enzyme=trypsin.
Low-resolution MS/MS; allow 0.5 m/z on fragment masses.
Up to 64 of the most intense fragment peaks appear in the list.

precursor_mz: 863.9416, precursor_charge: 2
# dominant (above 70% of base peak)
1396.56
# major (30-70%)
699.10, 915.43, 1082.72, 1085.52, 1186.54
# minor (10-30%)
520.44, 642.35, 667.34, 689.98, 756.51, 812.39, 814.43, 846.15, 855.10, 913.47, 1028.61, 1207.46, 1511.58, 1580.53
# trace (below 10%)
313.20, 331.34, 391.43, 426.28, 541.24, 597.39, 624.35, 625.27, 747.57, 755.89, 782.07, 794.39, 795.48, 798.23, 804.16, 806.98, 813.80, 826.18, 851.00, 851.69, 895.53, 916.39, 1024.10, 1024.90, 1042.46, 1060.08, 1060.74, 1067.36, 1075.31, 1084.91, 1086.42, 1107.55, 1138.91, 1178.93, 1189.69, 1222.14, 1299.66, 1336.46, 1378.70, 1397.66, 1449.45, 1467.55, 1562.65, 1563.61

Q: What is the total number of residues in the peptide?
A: 15 residues in total.

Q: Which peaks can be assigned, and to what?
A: {"b3-H2O": 313.20, "y3": 391.43, "y4": 520.44, "b5": 541.24, "b6-H2O": 624.35, "b6": 642.35, "y5": 667.34, "y12-H2O 2+": 689.98, "y12 2+ or b7": 699.10, "y13 2+": 756.51, "b8-H2O": 794.39, "y14 2+": 806.98, "b8": 812.39, "y6": 814.43, "precursor-H2O 2+": 855.10, "b9-H2O": 895.53, "b9": 913.47, "y7": 915.43, "y7 isotope": 916.39, "y8": 1028.61, "b10-H2O": 1042.46, "y9": 1085.52, "y9 isotope": 1086.42, "y10": 1186.54, "b11-H2O": 1189.69, "b11": 1207.46, "y11": 1299.66, "b12": 1336.46, "y12-H2O": 1378.70, "y12": 1396.56, "y12 isotope": 1397.66, "b13": 1467.55, "y13": 1511.58, "b14-H2O": 1562.65, "b14": 1580.53}

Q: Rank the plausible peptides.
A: NTDPLTGLTFFEMIK
Estimated probability: 99%

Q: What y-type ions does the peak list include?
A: y3, y4, y5, y6, y7, y8, y9, y10, y11, y12, y13 and y14.

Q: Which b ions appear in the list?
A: b5, b6, b8, b9, b11, b12, b13 and b14.

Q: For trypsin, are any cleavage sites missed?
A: It has none.